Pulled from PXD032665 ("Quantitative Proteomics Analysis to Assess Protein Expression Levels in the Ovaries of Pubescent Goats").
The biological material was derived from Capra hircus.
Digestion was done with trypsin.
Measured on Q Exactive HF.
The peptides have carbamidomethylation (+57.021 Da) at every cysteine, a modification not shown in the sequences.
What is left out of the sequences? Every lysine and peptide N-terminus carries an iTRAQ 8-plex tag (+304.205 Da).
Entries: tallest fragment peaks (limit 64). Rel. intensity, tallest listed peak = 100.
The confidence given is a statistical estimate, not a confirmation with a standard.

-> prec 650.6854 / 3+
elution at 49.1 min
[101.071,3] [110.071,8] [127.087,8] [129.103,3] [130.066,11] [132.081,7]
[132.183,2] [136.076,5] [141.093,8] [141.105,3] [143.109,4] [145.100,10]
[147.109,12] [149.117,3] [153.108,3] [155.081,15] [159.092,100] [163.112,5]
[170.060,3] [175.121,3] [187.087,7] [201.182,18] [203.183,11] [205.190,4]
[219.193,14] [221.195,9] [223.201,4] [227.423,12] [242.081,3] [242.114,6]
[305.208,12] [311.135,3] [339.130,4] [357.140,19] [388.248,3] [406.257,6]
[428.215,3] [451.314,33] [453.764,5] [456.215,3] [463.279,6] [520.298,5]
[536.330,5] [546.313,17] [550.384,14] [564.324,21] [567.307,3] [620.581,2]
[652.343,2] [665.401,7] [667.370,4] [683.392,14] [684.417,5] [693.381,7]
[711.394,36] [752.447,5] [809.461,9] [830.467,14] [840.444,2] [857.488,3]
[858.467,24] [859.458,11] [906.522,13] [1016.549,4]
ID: TGTFFWPGSDVK
Probability correct: 99%
Modified residues: only the fixed ones | Elemental formula: C78[13C]14H136N20[15N]2O24 | Theoretical neutral mass: 1949.0508 Da | Precursor error: -8.4 ppm | Share of listed intensity explained: 61% | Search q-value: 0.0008 | Stretches of unproven order: none
Fragment assignments:
[101.071,3] [n/a] [110.071,8] [n/a] [127.087,8] [internal PG-CO] [129.103,3] [n/a] [130.066,11] [n/a] [132.081,7] [n/a]
[132.183,2] [n/a] [136.076,5] [n/a] [141.093,8] [n/a] [141.105,3] [n/a] [143.109,4] [n/a] [145.100,10] [n/a]
[147.109,12] [n/a] [149.117,3] [n/a] [153.108,3] [n/a] [155.081,15] [internal PG] [159.092,100] [immonium W] [163.112,5] [n/a]
[170.060,3] [n/a] [175.121,3] [n/a] [187.087,7] [n/a] [201.182,18] [n/a] [203.183,11] [n/a] [205.190,4] [n/a]
[219.193,14] [n/a] [221.195,9] [n/a] [223.201,4] [n/a] [227.423,12] [n/a] [242.081,3] [n/a] [242.114,6] [internal PGS]
[305.208,12] [cleaved tag] [311.135,3] [n/a] [339.130,4] [n/a] [357.140,19] [internal PGSD] [388.248,3] [n/a] [406.257,6] [b1]
[428.215,3] [n/a] [451.314,33] [y1] [453.764,5] [y6++] [456.215,3] [n/a] [463.279,6] [b2] [520.298,5] [n/a]
[536.330,5] [a3] [546.313,17] [b3-H2O] [550.384,14] [y2] [564.324,21] [b3] [567.307,3] [n/a] [620.581,2] [n/a]
[652.343,2] [n/a] [665.401,7] [y3] [667.370,4] [n/a] [683.392,14] [n/a] [684.417,5] [n/a] [693.381,7] [b4-H2O]
[711.394,36] [b4] [752.447,5] [y4] [809.461,9] [y5] [830.467,14] [a5] [840.444,2] [b5-H2O] [857.488,3] [n/a]
[858.467,24] [b5] [859.458,11] [n/a] [906.522,13] [y6] [1016.549,4] [n/a]